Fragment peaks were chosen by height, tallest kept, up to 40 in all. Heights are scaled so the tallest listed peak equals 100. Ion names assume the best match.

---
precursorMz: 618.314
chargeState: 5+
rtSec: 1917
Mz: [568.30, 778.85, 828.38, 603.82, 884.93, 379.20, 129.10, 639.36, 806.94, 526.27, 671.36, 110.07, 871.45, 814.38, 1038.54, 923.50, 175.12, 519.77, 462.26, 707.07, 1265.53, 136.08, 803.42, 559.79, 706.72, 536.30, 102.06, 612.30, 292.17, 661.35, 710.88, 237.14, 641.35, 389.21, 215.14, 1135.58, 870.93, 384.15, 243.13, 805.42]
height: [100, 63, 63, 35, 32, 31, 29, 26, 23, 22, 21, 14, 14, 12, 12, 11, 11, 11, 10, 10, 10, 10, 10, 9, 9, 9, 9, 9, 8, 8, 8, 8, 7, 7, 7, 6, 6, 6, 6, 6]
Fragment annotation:
175.12 → y1
389.21 → y3
526.27 → y4
639.36 → y5
923.50 → y8
462.26 → y8^2
1038.54 → y9
519.77 → y9^2
1135.58 → y10
568.30 → y10^2
379.20 → y10^3
603.82 → y11^2
292.17 → b2
778.85 → b13^2
828.38 → b14^2
884.93 → b15^2
559.79 → y10-NH3^2
237.14 → internal-HV
384.15 → internal-PDGN
102.06 → Imm-E
110.07 → Imm-H
136.08 → Imm-Y
Peptide call: YKVEVADSRDDYDVLIAPDGNILHVDR - 0.99
Modified residues: none; Monoisotopic mass: 3086.5309 Da; Explained intensity: 71%; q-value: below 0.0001; Species: Akkermansia muciniphila; Measured neutral mass: 3086.534 Da

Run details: Sample from Akkermansia muciniphila ATCC BAA-835. Recorded for this sample: strain: MucT (ATCC BAA-835); material: cells; medium: basal medium; treatment: vehicle control; time: 12 h. Protease for the digest: trypsin. Fragmentation: HCD; instrument: Orbitrap Exploris 480.